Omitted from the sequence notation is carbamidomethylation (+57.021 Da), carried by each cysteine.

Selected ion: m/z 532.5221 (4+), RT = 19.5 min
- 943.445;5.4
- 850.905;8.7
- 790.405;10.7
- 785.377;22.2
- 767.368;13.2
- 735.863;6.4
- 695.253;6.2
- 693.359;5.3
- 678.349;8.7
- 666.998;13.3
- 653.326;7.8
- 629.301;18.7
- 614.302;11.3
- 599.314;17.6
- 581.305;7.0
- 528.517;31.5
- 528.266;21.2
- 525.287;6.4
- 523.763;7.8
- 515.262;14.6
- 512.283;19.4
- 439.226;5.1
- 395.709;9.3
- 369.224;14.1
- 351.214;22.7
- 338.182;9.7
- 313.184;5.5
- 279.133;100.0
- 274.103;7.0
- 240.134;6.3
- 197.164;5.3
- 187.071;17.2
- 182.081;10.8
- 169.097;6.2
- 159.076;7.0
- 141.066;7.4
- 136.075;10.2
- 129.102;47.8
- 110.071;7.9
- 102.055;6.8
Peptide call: KIGQETDKTTTRN[Deamidated]RESVY
Probability correct: 0.75
Lower-ranked matches: KIGQETDKTTTR[Deamidated]NRESVY (confidence 0.10)
Species: Homo sapiens
Peak annotations (best match):
- 943.445;5.4 y16²⁺
- 850.905;8.7 y14²⁺
- 790.405;10.7 none
- 785.377;22.2 none
- 767.368;13.2 none
- 735.863;6.4 y12²⁺
- 695.253;6.2 none
- 693.359;5.3 none
- 678.349;8.7 y11²⁺
- 666.998;13.3 y17³⁺
- 653.326;7.8 y5
- 629.301;18.7 y16³⁺
- 614.302;11.3 y10²⁺
- 599.314;17.6 none
- 581.305;7.0 none
- 528.517;31.5 p-NH3⁴⁺ M+1
- 528.266;21.2 p-NH3⁴⁺
- 525.287;6.4 none
- 523.763;7.8 none
- 515.262;14.6 none
- 512.283;19.4 none
- 439.226;5.1 none
- 395.709;9.3 none
- 369.224;14.1 none
- 351.214;22.7 none
- 338.182;9.7 none
- 313.184;5.5 none
- 279.133;100.0 none
- 274.103;7.0 none
- 240.134;6.3 none
- 197.164;5.3 none
- 187.071;17.2 none
- 182.081;10.8 y1
- 169.097;6.2 none
- 159.076;7.0 none
- 141.066;7.4 none
- 136.075;10.2 imm(Y)
- 129.102;47.8 none
- 110.071;7.9 none
- 102.055;6.8 imm(E)

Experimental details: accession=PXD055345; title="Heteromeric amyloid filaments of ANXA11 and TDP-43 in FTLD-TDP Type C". The sample is from Homo sapiens. Conditions of this sample: material: prefrontal cortex, sarkosyl-insoluble filament extract; clinical group: FTLD-TDP type C; extract: sarkosyl-insoluble, chymotrypsin digest; fraction: 1. The protease here was chymotrypsin. Instrument and fragmentation method: Q Exactive Plus, HCD.